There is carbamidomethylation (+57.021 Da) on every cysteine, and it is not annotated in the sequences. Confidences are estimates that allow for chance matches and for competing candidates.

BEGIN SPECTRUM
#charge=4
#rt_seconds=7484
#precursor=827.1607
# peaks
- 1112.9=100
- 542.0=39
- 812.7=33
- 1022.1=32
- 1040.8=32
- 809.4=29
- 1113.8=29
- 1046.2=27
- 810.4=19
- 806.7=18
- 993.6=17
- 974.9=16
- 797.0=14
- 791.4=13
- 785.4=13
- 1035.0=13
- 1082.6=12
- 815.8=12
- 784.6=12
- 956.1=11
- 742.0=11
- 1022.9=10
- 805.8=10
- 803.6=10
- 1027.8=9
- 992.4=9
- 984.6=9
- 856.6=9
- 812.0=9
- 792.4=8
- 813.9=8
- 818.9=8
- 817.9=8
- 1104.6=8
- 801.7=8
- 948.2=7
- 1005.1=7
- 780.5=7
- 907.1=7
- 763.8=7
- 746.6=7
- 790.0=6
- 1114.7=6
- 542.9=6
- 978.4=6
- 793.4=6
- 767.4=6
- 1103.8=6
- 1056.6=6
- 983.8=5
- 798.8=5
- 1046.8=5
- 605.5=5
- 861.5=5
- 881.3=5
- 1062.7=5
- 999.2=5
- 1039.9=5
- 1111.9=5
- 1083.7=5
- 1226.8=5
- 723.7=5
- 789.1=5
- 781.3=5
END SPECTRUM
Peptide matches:
  GLASLEQLYLHFNQIETLDPESFQHLPK plus a calcium ion in place of two protons (+37.947 Da), site not determined | 40%
  other | 60%
Peak labels:
y9^2: 542.0
b8: 812.7
b8 isotope: 813.9
y7: 856.6
y17^2: 1040.8
b18-18^2 or y26^3: 1046.2
y9: 1082.6
y9 isotope: 1083.7
b19^2: 1112.9

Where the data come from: Species sampled: Rattus norvegicus. The protease here was trypsin. MS2 spectra: CID, acquired on LTQ Orbitrap Elite. MS2 resolution: low (0.5 m/z tolerance).